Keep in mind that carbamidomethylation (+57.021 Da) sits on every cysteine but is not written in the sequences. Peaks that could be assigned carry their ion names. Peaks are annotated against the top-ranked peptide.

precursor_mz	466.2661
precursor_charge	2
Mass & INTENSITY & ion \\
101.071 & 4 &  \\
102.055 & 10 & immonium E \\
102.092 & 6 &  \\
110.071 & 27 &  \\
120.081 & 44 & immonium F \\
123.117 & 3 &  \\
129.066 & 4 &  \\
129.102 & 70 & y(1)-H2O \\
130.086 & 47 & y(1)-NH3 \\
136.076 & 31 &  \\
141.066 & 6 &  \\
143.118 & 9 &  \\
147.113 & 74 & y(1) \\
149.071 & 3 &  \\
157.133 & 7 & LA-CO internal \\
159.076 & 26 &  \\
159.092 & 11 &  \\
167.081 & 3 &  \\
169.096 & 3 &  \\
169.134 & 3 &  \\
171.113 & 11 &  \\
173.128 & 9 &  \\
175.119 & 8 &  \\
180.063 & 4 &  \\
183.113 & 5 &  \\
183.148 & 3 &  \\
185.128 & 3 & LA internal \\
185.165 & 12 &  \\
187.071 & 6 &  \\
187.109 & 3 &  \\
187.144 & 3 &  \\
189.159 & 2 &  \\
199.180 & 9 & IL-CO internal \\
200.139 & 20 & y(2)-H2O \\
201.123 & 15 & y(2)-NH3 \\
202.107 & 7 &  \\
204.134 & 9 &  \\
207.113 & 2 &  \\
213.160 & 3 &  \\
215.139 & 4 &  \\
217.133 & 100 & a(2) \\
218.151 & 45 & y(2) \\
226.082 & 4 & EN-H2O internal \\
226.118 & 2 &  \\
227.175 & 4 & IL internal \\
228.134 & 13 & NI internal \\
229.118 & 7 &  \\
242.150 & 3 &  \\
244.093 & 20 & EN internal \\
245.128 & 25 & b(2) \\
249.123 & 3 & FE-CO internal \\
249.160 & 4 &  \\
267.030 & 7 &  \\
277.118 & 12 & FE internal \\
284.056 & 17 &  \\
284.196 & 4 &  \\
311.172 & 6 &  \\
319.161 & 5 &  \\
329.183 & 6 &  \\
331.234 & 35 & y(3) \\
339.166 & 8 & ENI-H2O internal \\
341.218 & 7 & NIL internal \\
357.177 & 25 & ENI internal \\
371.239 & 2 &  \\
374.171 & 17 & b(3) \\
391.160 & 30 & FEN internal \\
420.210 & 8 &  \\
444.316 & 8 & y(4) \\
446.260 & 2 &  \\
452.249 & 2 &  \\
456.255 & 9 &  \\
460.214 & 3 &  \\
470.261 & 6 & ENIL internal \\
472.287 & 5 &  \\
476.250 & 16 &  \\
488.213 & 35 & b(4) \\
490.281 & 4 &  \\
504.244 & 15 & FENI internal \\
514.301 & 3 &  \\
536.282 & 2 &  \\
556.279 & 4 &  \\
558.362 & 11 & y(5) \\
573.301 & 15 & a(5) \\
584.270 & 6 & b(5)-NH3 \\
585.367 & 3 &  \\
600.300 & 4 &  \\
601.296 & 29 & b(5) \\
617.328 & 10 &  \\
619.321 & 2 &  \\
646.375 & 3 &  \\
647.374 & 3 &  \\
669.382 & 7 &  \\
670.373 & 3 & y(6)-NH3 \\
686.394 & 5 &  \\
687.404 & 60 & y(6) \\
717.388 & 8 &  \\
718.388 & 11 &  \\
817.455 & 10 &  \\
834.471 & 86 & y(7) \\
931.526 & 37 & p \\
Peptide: PFENILAK
Estimated confidence: very high
Theoretical neutral mass: 930.5175 Da; Explained intensity: 70%; Source protein: Glutathione S-transferase (gstp1.1, Q50LC6); Residues: 129-136; Taxon: Danio rerio; Measured neutral mass: 930.518 Da; Residues whose order the peaks leave open: none

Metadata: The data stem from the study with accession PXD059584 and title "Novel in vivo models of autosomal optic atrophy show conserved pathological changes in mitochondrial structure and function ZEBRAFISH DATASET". The specimen is from Danio rerio. Recorded for this sample: material: larval heads. enzyme=trypsin. Acquisition instrument: Q Exactive. The peak lists were processed by MaxQuant, which moves fragments of known charge to their 1+ m/z.